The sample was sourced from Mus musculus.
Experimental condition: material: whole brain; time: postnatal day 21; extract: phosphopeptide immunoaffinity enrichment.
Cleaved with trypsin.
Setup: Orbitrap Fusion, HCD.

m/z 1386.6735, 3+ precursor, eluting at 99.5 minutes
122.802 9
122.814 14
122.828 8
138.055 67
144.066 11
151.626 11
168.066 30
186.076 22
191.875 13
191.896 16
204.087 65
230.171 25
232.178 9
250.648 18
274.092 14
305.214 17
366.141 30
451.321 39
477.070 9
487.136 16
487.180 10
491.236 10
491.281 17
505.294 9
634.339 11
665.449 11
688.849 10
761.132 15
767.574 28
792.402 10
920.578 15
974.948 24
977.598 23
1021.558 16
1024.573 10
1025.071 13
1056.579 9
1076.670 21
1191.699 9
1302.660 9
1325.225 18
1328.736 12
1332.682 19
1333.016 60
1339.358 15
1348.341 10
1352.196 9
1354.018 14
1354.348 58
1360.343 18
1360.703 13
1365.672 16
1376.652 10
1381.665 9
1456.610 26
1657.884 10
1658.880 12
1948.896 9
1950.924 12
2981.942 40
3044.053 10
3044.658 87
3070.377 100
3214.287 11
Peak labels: 451.321 [y1], 665.449 [y3], 920.578 [y6], 977.598 [y7], 1076.670 [y8], 1191.699 [y9], 1328.736 [y10], 1056.579 [y17++], 505.294 [b2], 634.339 [b3], 792.402 [b5], 1456.610 [b11], 1024.573 [y17-CH4SO++], 1948.896 [b16-H3PO4], 974.948 [b16-H3PO4++], 1354.018 [precursor-H3PO4+++], 305.214 [whole tag], 1025.071 [y17-CH4SO++ iso1], 1354.348 [precursor-H3PO4+++ iso1]
First choice: (tmtpro)-AEETGMSSEDDGLPRS(ph)PPEM(ox)SLLHDVGPGTTIK(tmtpro)
Est. probability: 85%
Modified residues: a TMTpro tag on the N-terminus, phosphorylation on S16, oxidation on M20 and a TMTpro tag on K33
Theoretical neutral mass: 4156.9831 Da
Error: +3.7 ppm
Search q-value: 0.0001
Source protein: Capping protein inhibiting regulator of actin like (Cracdl, E9Q3M9)
Location: 147-179
Organism: Mus musculus
Observed mass: 4156.999 Da